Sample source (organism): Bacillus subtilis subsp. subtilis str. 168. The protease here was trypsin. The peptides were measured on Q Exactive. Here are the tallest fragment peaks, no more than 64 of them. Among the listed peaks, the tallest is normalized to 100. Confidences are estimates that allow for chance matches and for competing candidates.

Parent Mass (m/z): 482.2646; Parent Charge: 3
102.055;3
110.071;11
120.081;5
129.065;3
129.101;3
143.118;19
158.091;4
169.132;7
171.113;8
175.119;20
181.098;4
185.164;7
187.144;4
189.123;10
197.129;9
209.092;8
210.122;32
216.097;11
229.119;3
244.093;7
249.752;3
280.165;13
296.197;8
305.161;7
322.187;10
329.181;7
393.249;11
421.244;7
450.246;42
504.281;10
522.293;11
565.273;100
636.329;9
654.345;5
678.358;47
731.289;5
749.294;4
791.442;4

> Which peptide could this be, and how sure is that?
EPVLTNIIDQFR
ID confidence: 99%
Alternatives: none found

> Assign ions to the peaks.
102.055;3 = a1+
110.071;11 = none
120.081;5 = imm(F)
129.065;3 = none
129.101;3 = none
143.118;19 = none
158.091;4 = y1-NH3+
169.132;7 = internal-PV-CO
171.113;8 = none
175.119;20 = y1+
181.098;4 = none
185.164;7 = none
187.144;4 = none
189.123;10 = none
197.129;9 = internal-PV
209.092;8 = b2-H2O+
210.122;32 = none
216.097;11 = internal-TN
229.119;3 = internal-ID
244.093;7 = internal-DQ
249.752;3 = none
280.165;13 = none
296.197;8 = none
305.161;7 = y2-NH3+
322.187;10 = y2+
329.181;7 = internal-LTN
393.249;11 = none
421.244;7 = b4-H2O+
450.246;42 = y3+
504.281;10 = none
522.293;11 = b5-H2O+
565.273;100 = y4+
636.329;9 = b6-H2O+
654.345;5 = b6+
678.358;47 = y5+
731.289;5 = none
749.294;4 = none
791.442;4 = y6+

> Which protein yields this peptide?
Uncharacterized protein YddK (yddK, P96648), residues 24 to 35.